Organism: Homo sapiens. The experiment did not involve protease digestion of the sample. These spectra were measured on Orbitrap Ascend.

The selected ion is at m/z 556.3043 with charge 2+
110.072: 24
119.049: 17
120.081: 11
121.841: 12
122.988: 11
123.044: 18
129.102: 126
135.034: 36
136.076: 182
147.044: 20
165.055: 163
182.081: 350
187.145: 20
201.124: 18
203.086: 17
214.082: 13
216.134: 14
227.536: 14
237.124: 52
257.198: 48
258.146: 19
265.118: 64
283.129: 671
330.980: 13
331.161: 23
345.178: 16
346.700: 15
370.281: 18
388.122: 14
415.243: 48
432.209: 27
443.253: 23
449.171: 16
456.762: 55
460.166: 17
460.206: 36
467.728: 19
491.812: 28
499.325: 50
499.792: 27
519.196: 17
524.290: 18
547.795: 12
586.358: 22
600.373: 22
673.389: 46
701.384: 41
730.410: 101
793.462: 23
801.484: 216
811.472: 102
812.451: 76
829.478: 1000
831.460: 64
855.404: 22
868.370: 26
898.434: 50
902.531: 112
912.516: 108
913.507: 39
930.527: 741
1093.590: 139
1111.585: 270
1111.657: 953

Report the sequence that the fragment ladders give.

The precursor ion at m/z 556.3043 carries charge 2+, so its neutral mass is 1110.594 Da.

y ladder, starting at 19.018 for water plus a proton, read from the C-terminus:
y1 182.081: +163.063 = Y
y2 283.129: +101.048 = T
y ion 855.404: +572.275 = an unread stretch
From the end of the y ladder to the whole peptide (MH+): 256.20 = a mass that would fit K + K

With a proton (1.007) as the starting point, the b ladder from the N-terminus reads:
b2 257.198: +256.191 = a mass that would fit K + K
b3 370.281: +113.083 = L/I
b4 499.325: +129.044 = E
b5 586.358: +87.033 = S
b6 673.389: +87.031 = S
b7 730.410: +57.021 = G
b8 829.478: +99.068 = V
b9 930.527: +101.049 = T
Whole peptide (MH+, less water) minus the last b ion: 163.06 = Y

Sequence with mass gaps: <gap 256.191>LESSGVTY. L = Leu or Ile.

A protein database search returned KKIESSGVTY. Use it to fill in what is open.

- KK: calculated 256.190, observed 256.191
The peptide's calculated mass is 1110.592 Da.

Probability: 99%
Peak identities: b8 = 829.478; b9 = 930.527; y2 = 283.129; y1 = 182.081; a8 = 801.484; imm Y = 136.076; a9 = 902.531; b9-H2O = 912.516; b8-H2O = 811.472; b7 = 730.410; b8-NH3 = 812.451; y2-H2O = 265.118; b9-H2O(2+) = 456.762; b4 = 499.325; b2 = 257.198; b8(2+) = 415.243; b6 = 673.389; b9-NH3 = 913.507; internal SSGV = 331.161; b5 = 586.358; y8 = 855.404; internal GVT = 258.146; b3 = 370.281; internal VT = 201.124; internal SGVT = 345.178; prec-NH3(2+) = 547.795